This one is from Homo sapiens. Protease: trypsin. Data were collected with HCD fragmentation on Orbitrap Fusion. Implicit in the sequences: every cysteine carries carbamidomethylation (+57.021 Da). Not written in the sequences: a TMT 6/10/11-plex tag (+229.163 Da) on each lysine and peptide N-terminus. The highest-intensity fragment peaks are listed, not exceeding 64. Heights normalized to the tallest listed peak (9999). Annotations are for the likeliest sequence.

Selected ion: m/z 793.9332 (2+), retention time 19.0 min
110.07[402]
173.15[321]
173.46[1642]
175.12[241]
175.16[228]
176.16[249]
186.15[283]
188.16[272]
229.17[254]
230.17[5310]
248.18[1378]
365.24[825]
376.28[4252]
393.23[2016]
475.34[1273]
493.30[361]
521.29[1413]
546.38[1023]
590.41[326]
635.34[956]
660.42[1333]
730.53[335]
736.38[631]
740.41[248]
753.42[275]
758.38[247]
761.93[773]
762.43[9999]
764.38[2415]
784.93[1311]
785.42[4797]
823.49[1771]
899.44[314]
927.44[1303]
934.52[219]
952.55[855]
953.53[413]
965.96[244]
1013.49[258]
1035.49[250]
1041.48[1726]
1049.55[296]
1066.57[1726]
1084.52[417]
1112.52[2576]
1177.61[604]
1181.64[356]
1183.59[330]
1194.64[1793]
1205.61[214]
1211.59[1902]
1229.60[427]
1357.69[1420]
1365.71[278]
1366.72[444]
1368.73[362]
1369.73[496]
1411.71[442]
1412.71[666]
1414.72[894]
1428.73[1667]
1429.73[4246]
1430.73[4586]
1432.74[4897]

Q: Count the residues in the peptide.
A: 9 amino acid residues.

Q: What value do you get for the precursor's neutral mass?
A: Neutral mass: 1585.852 Da; formula: (m/z − 1.00728) × 2.

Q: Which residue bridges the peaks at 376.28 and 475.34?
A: With a residue mass of 99.07, valine (V) matches the gap of 99.06.

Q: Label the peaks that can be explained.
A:
y(1) 376.28
y(2) 475.34
y(3) 546.38
y(4) 660.42
y(5) 823.49
y(7) 1066.57
y(8) 1194.64
b(1) 393.23
b(2) 521.29
b(3) 635.34
b(4) 764.38
b(5) 927.44
b(6) 1041.48
b(7) 1112.52
b(8) 1211.59
y(6)-H2O 934.52
y(7)-NH3 1049.55
y(8)-NH3 1177.61
a(1) 365.24
a(2) 493.30
a(4) 736.38
a(5) 899.44
a(6) 1013.49
a(7) 1084.52
a(8) 1183.59
p-H2O 2+ 784.93
p-NH3 2+ 785.42
whole tag 230.17

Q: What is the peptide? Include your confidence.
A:
- YQNEYNAVK (confidence 0.99)

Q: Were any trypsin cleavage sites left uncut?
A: There are none.

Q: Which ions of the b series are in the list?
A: b1, b2, b3, b4, b5, b6, b7 and b8.